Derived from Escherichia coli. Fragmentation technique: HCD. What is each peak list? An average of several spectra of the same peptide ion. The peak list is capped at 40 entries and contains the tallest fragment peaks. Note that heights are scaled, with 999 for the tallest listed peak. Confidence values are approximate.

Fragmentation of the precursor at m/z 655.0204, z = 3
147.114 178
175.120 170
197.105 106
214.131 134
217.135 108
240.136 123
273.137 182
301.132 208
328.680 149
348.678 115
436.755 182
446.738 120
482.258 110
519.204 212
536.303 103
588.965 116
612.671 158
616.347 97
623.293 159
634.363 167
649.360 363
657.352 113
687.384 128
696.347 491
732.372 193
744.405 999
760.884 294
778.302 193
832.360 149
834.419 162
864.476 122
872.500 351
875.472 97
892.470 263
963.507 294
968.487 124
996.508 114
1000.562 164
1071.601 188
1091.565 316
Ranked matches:
* GRPGQAEPVAQKGAQALER, very strong, 99%
Bonds covered: 9 of 18
Species: Escherichia coli
Order taken from the database: G1-R2, P3-E7, P8-V9, Q15-E18
Peaks accounted for: {"175.120": "y1", "197.105": "b2-NH3", "214.131": "b2", "348.678": "b7++", "436.755": "y8++", "446.738": "b9++", "482.258": "b10++", "536.303": "y10++", "616.347": "y5", "634.363": "y12++", "687.384": "y6", "696.347": "b7", "744.405": "y7", "864.476": "a9", "872.500": "y8", "875.472": "y17++", "892.470": "b9", "963.507": "b10", "1000.562": "y9", "1071.601": "y10", "1091.565": "b11"}